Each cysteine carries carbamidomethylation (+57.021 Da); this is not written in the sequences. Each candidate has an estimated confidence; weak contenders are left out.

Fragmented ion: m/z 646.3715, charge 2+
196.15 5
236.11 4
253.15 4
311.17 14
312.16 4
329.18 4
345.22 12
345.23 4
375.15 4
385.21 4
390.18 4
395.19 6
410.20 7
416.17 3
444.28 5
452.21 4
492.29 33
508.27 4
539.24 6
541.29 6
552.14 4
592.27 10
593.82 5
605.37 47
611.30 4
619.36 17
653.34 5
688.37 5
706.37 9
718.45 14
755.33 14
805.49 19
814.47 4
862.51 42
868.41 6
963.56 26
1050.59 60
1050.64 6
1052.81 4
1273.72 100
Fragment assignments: {"345.22": "y3 +IGR", "492.29": "y4 +F", "605.37": "y5 +L", "718.45": "y6 +L", "805.49": "y7 +S", "862.51": "y8 +G", "963.56": "y9 +T", "1050.59": "y10 +S", "329.18": "b3 +QIS", "311.17": "b3-H2O", "312.16": "b3-NH3"}
Match: QISTGSLLFIGR, 0.99
Elemental formula: C58H98N16O17; Calculated mass: 1290.7296 Da; Error: -0.9 ppm; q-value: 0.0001; Measured neutral mass: 1290.728 Da

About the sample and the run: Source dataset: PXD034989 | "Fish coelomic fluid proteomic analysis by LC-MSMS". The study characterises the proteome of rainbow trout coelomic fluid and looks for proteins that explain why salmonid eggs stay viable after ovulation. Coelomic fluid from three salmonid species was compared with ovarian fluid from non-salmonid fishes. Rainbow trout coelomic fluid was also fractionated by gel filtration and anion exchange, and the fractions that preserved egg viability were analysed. Digestion: trypsin. Spectra from timsTOF Pro.